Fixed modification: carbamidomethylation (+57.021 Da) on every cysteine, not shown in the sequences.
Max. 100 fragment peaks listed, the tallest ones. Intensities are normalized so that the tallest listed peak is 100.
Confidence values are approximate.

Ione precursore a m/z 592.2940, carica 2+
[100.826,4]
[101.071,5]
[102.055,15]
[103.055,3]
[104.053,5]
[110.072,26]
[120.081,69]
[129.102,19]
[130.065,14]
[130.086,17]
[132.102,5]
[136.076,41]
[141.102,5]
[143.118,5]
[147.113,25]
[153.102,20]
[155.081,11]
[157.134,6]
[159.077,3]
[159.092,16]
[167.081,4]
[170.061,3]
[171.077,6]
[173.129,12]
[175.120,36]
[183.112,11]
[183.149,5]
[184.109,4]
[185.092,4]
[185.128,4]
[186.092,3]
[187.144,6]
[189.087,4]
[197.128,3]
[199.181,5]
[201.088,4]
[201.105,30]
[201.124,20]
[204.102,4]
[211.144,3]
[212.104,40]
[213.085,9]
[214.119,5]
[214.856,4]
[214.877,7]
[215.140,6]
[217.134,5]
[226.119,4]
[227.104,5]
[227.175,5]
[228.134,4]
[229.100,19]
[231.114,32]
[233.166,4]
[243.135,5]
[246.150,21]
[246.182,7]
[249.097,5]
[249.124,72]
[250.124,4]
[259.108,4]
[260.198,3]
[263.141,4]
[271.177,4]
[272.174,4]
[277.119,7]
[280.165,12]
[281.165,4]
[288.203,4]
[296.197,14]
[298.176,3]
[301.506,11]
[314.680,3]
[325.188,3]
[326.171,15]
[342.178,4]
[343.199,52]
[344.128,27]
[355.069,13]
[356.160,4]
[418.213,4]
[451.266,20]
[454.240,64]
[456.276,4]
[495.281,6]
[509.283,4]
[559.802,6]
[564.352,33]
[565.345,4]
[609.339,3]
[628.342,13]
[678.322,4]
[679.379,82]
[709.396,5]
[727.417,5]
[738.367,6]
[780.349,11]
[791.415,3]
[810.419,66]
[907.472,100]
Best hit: EFPMDLYIR - low or EFPMDLYLR - low
The sequence fits with Ile and with Leu.
Assigned peaks, taking the likeliest candidate:
102.055 → a1
104.053 → imm. M
120.081 → imm. F
136.076 → imm. Y
175.120 → y1
201.105 → int(PM-CO)
229.100 → int(PM)
249.124 → a2
259.108 → b2-H2O
271.177 → y2-NH3
277.119 → b2
288.203 → y2
344.128 → int(PMD)
356.160 → b3-H2O
451.266 → y3
454.240 → y7 2+
564.352 → y4
679.379 → y5
810.419 → y6
907.472 → y7

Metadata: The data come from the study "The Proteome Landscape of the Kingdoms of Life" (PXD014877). Recorded for this sample: organism: Gallus gallus; fraction: high-pH fraction 7. The enzyme used for digestion was trypsin. The fragmentation method was HCD, and the measurements were made on Q Exactive.